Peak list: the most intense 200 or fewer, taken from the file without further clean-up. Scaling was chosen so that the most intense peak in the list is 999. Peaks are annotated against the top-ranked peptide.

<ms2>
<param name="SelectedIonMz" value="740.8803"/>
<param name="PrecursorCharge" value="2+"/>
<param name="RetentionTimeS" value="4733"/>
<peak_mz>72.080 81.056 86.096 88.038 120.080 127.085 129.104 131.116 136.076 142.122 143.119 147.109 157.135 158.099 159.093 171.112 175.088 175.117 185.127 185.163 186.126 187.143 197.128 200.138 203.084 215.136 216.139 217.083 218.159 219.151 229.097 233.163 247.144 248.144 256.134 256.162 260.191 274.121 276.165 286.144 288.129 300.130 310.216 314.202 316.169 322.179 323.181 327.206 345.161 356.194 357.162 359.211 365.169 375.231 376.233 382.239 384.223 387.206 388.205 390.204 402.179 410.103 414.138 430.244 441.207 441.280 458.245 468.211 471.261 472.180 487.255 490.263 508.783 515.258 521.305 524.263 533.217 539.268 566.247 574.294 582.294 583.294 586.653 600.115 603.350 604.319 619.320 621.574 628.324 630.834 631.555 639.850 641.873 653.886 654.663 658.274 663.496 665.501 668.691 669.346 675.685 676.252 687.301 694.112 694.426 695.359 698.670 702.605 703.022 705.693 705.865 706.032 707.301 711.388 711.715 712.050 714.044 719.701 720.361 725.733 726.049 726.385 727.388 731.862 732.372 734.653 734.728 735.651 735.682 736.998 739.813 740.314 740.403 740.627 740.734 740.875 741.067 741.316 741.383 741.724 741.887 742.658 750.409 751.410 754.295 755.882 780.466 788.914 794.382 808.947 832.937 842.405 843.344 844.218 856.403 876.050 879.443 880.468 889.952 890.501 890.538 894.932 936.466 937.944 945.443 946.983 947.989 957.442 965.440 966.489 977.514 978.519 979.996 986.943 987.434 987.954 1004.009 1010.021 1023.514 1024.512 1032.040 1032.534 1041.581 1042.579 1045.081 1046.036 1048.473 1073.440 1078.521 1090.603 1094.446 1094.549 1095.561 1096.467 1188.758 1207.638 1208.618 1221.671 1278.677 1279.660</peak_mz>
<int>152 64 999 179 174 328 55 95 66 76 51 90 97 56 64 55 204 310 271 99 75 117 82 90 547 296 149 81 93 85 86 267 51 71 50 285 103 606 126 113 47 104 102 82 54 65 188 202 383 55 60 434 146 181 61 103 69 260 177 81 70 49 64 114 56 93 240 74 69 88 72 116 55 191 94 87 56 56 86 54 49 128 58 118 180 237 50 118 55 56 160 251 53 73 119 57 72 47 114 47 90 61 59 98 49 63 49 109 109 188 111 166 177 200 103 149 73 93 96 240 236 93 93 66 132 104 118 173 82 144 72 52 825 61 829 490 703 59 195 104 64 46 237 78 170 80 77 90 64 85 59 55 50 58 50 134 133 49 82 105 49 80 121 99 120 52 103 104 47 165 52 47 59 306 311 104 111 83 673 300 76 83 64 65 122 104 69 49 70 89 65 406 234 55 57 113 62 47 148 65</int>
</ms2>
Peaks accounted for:
86.096	imm. L/I
120.080	imm. F
175.088	a_2
175.117	y_1
203.084	b_2
274.121	b_3
316.169	int(MAL)
359.211	a_4
375.231	y_3
376.233	y_3 13C
387.206	b_4
390.204	int(EFL)
458.245	b_5
490.263	y_4
515.258	b_6
539.268	y_10-NH3^2
603.350	y_5
604.319	y_11^2
630.834	y_12-H2O^2
639.850	y_12^2
731.862	p-H2O^2
732.372	p-NH3^2
740.875	p^2
741.383	p^2 13C
741.887	p^2 13C2
750.409	y_6
751.410	y_6 13C
879.443	y_7
966.489	y_8
1023.514	y_9
1024.512	y_9 13C
1094.549	y_10
1095.561	y_10 13C
1207.638	y_11
1278.677	y_12
Top hit: AMALAGSEFLDSLR (confidence 0.99)
Precursor error: +4.6 ppm | Share of listed intensity explained: 32% | Cleavages seen: 11 of 13 | Order not shown by the fragments: A1-M2, S12-L13

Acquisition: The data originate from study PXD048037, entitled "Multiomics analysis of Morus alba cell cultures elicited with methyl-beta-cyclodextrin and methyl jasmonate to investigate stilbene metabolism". The sample originates from Morus alba. The sample: material: suspension culture cells; extract: total protein, phenol extraction, tryptic digest; time: 72 h. Proteolysis was carried out with trypsin. Acquisition: CID on 6550 iFunnel Q-TOF LC/MS.